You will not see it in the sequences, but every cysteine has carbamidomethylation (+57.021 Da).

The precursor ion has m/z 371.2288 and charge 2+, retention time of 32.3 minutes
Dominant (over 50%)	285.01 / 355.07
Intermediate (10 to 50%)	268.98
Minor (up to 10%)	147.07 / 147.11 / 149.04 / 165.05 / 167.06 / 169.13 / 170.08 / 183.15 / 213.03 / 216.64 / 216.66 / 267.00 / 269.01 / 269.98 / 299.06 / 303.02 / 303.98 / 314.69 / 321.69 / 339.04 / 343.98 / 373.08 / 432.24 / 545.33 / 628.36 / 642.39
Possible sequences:
1. VPLEVGK (90%)
Elemental formula: C34H60N8O10 | Calculated monoisotopic mass: 740.4432 Da | Error: -0.3 ppm | Source protein: Endothelial differentiation-related factor 1 homolog (edf1, Q6PBY3) | Position in protein: 72-78 | Taxon: Danio rerio | Order not shown by the fragments: E4-G6
Fragment matches:
321.69  y(6)++
642.39  y(6)
432.24  y(4)
147.11  y(1)
545.33  y(5)
169.13  a(2)

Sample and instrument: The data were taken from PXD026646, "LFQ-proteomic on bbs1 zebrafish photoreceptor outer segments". Species sampled: Danio rerio. Sample details: material: photoreceptor outer segments (retina); genotype: bbs1 knockout; time: adult, 5 months; extract: sucrose gradient enriched outer segments. The peptides come from proteins digested with trypsin. Acquisition details: instrument Q Exactive HF, fragmentation HCD.